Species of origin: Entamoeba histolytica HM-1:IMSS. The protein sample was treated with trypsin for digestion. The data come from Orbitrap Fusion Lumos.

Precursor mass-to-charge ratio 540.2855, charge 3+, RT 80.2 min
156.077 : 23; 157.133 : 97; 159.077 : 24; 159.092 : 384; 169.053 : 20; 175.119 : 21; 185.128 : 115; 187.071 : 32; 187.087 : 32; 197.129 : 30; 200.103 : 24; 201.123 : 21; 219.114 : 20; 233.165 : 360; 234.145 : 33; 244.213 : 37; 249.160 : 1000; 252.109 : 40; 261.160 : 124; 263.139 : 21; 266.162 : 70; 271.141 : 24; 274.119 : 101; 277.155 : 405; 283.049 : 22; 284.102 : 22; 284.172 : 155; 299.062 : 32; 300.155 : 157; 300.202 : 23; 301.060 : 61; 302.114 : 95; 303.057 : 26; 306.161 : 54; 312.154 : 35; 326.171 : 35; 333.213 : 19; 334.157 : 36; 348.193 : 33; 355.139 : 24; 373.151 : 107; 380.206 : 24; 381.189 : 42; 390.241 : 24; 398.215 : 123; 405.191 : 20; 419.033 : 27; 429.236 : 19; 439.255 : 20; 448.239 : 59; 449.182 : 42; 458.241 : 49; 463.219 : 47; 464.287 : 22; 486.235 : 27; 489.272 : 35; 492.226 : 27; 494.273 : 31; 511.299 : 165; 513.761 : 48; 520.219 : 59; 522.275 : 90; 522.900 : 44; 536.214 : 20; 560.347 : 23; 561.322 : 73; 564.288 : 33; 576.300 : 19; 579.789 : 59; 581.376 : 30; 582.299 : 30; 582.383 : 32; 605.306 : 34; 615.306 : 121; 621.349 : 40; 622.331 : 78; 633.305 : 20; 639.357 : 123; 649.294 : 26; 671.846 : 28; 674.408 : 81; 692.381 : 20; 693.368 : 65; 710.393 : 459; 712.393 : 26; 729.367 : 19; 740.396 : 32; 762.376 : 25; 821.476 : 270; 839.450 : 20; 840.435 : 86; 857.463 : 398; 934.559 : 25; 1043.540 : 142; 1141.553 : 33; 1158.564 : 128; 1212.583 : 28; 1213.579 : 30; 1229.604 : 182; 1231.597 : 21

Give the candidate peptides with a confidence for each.
IYIADWFAQLNHK (0.99)

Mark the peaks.
157.133 is int. IA-CO, 159.077 is int. AD-CO, 159.092 is immonium W, 185.128 is int. IA, 187.071 is int. AD, 200.103 is int. AQ, 219.114 is int. FA, 249.160 is a2, 252.109 is int. NH, 266.162 is y2-H2O, 274.119 is int. DW-CO, 277.155 is b2, 284.172 is y2, 300.155 is int. IAD, 302.114 is int. DW, 306.161 is int. WF-CO, 334.157 is int. WF, 348.193 is int. YIA, 373.151 is int. ADW, 380.206 is y3-H2O, 381.189 is y3-NH3, 390.241 is b3, 398.215 is y3, 405.191 is int. WFA, 429.236 is y7 2+, 449.182 is int. DWF, 463.219 is int. YIAD, 486.235 is int. IADW, 494.273 is y4-NH3, 511.299 is y4, 513.761 is y8-NH3 2+, 520.219 is int. ADWF, 522.275 is y8 2+, 576.300 is b5, 579.789 is y9 2+, 615.306 is y10 2+, 622.331 is y5-NH3, 639.357 is y5, 671.846 is y11 2+, 693.368 is y6-NH3, 710.393 is y6, 762.376 is b6, 840.435 is y7-NH3, 857.463 is y7, 1043.540 is y8, 1141.553 is y9-NH3, 1158.564 is y9, 1212.583 is y10-NH3, 1213.579 is y10-NH3 isotope, 1229.604 is y10